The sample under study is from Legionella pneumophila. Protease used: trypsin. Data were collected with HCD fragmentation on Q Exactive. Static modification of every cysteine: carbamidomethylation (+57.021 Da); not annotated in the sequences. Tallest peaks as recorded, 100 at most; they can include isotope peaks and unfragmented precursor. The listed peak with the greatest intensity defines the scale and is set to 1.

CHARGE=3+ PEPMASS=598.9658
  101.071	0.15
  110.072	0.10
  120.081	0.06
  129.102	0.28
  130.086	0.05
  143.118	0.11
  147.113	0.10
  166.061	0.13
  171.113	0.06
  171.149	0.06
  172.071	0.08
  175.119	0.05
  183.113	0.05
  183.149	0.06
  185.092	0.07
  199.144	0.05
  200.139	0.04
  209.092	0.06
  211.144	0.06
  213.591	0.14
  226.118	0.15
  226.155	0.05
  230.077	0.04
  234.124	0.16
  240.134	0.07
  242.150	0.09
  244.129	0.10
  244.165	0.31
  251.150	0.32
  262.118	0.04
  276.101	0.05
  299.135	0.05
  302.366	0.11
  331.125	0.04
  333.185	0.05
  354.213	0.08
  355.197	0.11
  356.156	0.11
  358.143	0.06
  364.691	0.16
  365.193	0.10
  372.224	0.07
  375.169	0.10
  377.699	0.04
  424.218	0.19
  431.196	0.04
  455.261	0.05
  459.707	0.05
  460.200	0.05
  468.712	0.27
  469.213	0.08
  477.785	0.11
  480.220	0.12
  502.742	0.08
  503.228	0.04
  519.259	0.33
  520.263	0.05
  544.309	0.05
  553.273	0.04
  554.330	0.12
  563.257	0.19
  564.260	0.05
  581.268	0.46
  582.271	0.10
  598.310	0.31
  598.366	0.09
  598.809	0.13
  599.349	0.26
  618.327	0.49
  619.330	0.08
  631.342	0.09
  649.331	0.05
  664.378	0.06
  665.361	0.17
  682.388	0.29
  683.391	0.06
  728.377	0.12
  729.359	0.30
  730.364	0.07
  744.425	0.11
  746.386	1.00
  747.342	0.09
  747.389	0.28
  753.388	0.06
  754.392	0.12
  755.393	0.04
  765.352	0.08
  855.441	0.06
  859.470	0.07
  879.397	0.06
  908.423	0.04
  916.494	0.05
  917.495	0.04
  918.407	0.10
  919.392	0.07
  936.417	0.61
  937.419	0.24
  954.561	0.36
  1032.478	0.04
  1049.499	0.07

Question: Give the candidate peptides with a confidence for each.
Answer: IHNDTPSNGIQVM[Oxidation]QPK - 0.99

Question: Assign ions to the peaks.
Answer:
y6 746.386
b9 936.417
y5 618.327
b5 581.268
y4 519.259
b2 251.150
y2 244.165
y6-NH3 729.359
y6-CH4SO 682.388
y1-H2O 129.102
y6 isotope 747.389
b9 2+ 468.712
b9 isotope 937.419
b5-H2O 563.257
imm(Q) 101.071
internal-QP 226.118
b4 480.220
y5-CH4SO 554.330
internal-PSNG 356.156
internal-GI-CO 143.118
y3-NH3 355.197
imm(H) 110.072
b9-H2O 918.407
internal-QVM[Oxidation] 375.169
y1 147.113
b5 isotope 582.271
internal-IQ 242.150
b7-H2O 747.342
b7 765.352
y3-H2O 354.213
b9 2+ isotope 469.213
y5 isotope 619.330
internal-NG 172.071
b10 1049.499
y3 372.224
y6-NH3 isotope 730.364
internal-PS 185.092
y7 859.470
b9-NH3 919.392
y6-CH4SO isotope 683.391
internal-GI 171.113
b8 879.397
y8 916.494
b9-H2O 2+ 459.707
internal-M[Oxidation]Q 276.101
internal-PSN 299.135
b9-NH3 2+ 460.200
y4 isotope 520.263
y4-CH4SO 455.261
b5-H2O isotope 564.260
y2-H2O 226.155
y1-NH3 130.086
y12-H2O 2+ 649.331
b10-NH3 1032.478
a9 908.423
y8 isotope 917.495
b8-H2O 2+ 431.196
internal-NDT 331.125
internal-QVM[Oxidation]Q 503.228
a5 553.273
internal-ND 230.077

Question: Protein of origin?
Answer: Peptidoglycan D,D-transpeptidase FtsI (ftsI_1, A0A129GGN6), residues 431 to 446.

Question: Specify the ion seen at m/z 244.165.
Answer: Ion: y2. m/z: 244.165. Corresponds to the last 2 residues (PK), charge 1+.

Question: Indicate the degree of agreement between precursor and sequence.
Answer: Compared with the calculated m/z (598.9650), the error amounts to +1.4 ppm.